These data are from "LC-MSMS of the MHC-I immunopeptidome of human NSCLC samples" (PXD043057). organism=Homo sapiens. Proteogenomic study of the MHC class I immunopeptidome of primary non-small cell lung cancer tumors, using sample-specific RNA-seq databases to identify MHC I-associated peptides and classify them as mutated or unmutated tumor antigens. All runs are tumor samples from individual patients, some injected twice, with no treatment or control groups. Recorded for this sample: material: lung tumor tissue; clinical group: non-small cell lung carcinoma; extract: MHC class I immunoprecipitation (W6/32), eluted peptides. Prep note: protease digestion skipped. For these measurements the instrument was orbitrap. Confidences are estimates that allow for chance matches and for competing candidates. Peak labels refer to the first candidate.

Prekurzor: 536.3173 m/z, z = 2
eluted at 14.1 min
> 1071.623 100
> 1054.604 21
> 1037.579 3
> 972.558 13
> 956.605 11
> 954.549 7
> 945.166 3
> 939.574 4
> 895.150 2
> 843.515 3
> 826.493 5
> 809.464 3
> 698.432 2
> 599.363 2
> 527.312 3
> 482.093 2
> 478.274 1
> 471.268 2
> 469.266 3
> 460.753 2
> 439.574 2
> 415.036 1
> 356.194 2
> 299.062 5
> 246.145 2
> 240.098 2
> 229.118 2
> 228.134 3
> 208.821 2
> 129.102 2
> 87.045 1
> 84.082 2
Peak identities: {"y2 +QV": 246.145, "y8": 956.605, "b4": 471.268, "b5 +K": 599.363, "b6 +V": 698.432, "b7 +Q": 826.493, "b8 +Q": 954.549, "y2-H2O": 228.134, "y2-NH3": 229.118, "y3-H2O": 356.194, "y8-NH3": 939.574, "b7-NH3": 809.464, "b8-NH3²⁺": 469.266, "prec-H2O²⁺": 527.312, "prec": 1071.623, "immonium K-NH3": 84.082}
Ranking:
* DARKKVQQV, 99%
PTMs: none
Calculated monoisotopic mass: 1070.6196 Da
Error: +0.4 ppm
Bond coverage: 6 of 8
Source protein: CDK5 regulatory subunit-associated protein 2 (CDK5RAP2, Q96SN8)
Measured neutral mass: 1070.620 Da